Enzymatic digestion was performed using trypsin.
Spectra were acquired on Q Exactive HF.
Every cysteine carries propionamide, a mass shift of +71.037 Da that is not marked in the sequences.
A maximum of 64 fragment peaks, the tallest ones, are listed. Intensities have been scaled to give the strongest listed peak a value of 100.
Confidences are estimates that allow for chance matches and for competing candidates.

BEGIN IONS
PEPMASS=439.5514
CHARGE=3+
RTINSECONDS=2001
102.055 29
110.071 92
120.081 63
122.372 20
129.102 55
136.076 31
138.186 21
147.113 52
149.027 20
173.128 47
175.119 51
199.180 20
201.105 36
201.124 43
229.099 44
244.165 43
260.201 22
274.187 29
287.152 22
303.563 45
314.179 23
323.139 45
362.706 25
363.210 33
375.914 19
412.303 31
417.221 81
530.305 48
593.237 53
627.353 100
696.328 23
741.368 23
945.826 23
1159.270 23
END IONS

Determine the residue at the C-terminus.
R, that is, arginine.

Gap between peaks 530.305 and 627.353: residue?
Delta = 97.048; match: proline (P) (residue mass 97.053).

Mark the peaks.
627.353  y6+
417.221  y4+
593.237  b5+
175.119  y1+
530.305  y5+
229.099  b2+
201.105  a2+
136.076  immonium Y
362.706  y7++
314.179  y6++

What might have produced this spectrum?
PMYSNPPINGAR, probability 0.99

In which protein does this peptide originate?
Aspartate aminotransferase, mitochondrial (GOT2, P12344), residues 314 to 325.

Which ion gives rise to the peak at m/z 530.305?
What appears at m/z 530.305 is y5+, namely the last 5 residues (INGAR), charge 1+.

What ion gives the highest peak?
The peak at m/z 627.353 is y6+: the last 6 residues (PINGAR), charge 1+.